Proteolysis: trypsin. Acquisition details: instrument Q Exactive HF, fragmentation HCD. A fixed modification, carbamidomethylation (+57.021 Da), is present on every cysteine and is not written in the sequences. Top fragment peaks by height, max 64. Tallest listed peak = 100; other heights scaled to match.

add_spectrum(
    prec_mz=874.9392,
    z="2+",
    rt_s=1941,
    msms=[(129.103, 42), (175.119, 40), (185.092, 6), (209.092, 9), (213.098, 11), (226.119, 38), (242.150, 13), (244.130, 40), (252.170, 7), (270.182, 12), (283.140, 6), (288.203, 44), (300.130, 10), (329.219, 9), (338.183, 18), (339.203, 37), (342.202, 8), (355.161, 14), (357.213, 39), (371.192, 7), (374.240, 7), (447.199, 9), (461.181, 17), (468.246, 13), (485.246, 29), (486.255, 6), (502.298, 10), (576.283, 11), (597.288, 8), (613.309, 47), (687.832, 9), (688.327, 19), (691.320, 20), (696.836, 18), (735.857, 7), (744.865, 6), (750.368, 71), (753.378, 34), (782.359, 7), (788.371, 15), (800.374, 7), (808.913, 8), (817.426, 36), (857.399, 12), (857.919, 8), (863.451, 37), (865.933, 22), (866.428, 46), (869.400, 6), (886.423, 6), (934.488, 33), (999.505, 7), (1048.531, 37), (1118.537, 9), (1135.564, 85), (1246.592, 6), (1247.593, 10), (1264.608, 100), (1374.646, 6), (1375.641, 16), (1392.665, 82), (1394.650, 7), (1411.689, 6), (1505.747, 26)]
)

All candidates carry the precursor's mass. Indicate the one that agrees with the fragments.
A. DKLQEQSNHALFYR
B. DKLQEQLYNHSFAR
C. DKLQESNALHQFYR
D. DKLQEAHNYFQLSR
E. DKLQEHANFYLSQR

It is C, DKLQESNALHQFYR. The counts of b and y ions that match are 14 for A, 10 for B, 19 for C, 13 for D and 11 for E.

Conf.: confident
Ion assignments:
m/z 1135.56: y9
m/z 1392.67: y11
m/z 750.37: y5
m/z 613.31: y4
m/z 866.43: precursor-NH3^2+
m/z 175.12: y1
m/z 244.13: b2
m/z 357.21: b3
m/z 226.12: b2-H2O
m/z 339.20: b3-H2O
m/z 1048.53: y8
m/z 863.45: y6
m/z 817.43: y13^2+
m/z 753.38: y12^2+
m/z 934.49: y7
m/z 485.25: y3
m/z 1505.75: y12
m/z 865.93: precursor-H2O^2+
m/z 688.33: y11-NH3^2+
m/z 338.18: y2
m/z 696.84: y11^2+
m/z 1375.64: y11-NH3
m/z 468.25: b4-NH3
m/z 242.15: int(LQ)
m/z 1247.59: b11-NH3
m/z 687.83: y11-H2O^2+
m/z 329.22: a3
m/z 808.91: y13-NH3^2+
m/z 597.29: b5-NH3
m/z 371.19: int(LQE)
m/z 999.51: b9
m/z 744.87: y12-NH3^2+
m/z 1374.65: y11-H2O
m/z 869.40: b8-NH3
m/z 1246.59: y10-H2O
m/z 1411.69: b12
m/z 886.42: b8